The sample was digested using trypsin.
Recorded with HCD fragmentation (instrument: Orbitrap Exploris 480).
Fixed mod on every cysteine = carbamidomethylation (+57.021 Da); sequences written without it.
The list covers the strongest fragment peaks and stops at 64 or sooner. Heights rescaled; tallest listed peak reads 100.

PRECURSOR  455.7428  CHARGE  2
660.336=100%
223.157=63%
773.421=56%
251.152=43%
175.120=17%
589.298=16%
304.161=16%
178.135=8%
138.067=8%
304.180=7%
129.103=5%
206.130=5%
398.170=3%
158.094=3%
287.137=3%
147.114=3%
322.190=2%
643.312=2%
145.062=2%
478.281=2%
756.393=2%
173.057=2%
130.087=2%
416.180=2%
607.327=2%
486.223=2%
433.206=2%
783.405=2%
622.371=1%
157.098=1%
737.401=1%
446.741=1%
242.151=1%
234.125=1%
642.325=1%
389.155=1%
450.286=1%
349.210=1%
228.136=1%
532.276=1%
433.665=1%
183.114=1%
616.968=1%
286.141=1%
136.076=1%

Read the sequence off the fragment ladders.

Converting the precursor at m/z 455.7428 (2+) to neutral mass gives 909.471 Da.

The y series is read from the C-terminus and starts from water plus a proton (19.018):
y1 175.120: +156.102 = R
y2 304.161: +129.041 = E
y3 433.206: +129.045 = E
y4 532.276: +99.070 = V
y5 589.298: +57.022 = G
y6 660.336: +71.038 = A
y7 773.421: +113.085 = L/I
Mass difference, last y ion to MH+: 137.06 = H

Starting from a proton (1.007), the b series reads from the N-terminus:
b2 251.152: +250.145 = a gap that fits H + L/I (order open)
b3 322.190: +71.038 = A
b 478.281: +156.091 = a gap that fits R, or G + V (order open)
b 607.327: +129.046 = E
Between the last b ion and the whole peptide (MH+ - H2O): 285.14 = a gap that fits E + R, or V + W (order open)

The peptide in the match is HLAGVEER, at 909.467 Da by calculation. The steps do not tell L from I, so the letters chosen there are not shown by the ladders.

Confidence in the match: firm, 99%
Labelled peaks: 175.120 is y1, 304.161 is y2, 433.206 is y3, 532.276 is y4, 589.298 is y5, 660.336 is y6, 773.421 is y7, 251.152 is b2, 322.190 is b3, 478.281 is b5, 607.327 is b6, 158.094 is y1-NH3, 287.137 is y2-NH3, 416.180 is y3-NH3, 642.325 is y6-H2O, 643.312 is y6-NH3, 756.393 is y7-NH3, 304.180 is b3-H2O, 223.157 is a2, 450.286 is a5, 446.741 is precursor-H2O^2, 129.103 is GV-CO internal, 157.098 is GV internal, 228.136 is AGV internal, 242.151 is LAG internal, 286.141 is GVE internal